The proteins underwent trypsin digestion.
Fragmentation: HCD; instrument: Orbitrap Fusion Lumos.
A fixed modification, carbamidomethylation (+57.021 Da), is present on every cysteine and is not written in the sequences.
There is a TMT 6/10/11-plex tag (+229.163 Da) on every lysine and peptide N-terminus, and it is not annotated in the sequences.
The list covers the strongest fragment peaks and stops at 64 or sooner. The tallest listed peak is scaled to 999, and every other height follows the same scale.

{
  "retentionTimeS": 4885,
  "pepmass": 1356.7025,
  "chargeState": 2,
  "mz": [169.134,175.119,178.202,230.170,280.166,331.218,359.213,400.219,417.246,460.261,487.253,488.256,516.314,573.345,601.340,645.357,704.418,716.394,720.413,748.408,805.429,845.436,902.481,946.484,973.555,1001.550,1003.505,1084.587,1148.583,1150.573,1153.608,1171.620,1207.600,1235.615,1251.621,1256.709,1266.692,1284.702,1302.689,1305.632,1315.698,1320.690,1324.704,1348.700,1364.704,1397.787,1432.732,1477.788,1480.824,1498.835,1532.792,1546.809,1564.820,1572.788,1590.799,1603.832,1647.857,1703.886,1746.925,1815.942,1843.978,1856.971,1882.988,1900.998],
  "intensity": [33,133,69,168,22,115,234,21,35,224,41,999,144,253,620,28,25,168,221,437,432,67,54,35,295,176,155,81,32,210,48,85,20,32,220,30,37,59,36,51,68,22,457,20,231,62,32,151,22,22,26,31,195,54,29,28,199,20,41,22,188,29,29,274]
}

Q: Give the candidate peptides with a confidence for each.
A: EEIFGPVM[+15.9949]SILTFGTEAEVLER, high, 99%

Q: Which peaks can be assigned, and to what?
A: 175.119 y1 | 417.246 y3 | 516.314 y4 | 645.357 y5 | 716.394 y6 | 845.436 y7 | 946.484 y8 | 1003.505 y9 | 1150.573 y10 | 1251.621 y11 | 1364.704 y12 | 1477.788 y13 | 1564.820 y14 | 359.213 b1 | 488.256 b2 | 601.340 b3 | 748.408 b4 | 805.429 b5 | 902.481 b6 | 1001.550 b7 | 1148.583 b8 | 1235.615 b9 | 1348.700 b10 | 400.219 y3-17 | 1546.809 y14-18 | 1647.857 y15-64 | 1746.925 y16-64 | 1843.978 y17-64 | 1900.998 y18-64 | 1084.587 b8-64 | 1171.620 b9-64 | 1284.702 b10-64 | 1397.787 b11-64 | 1498.835 b12-64 | 331.218 a1 | 460.261 a2 | 573.345 a3 | 720.413 a4 | 973.555 a7 | 1324.704 precursor-64^2 | 230.170 whole tag

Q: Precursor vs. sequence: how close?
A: m/z (calc) = 1356.7038; error = -1.0 ppm.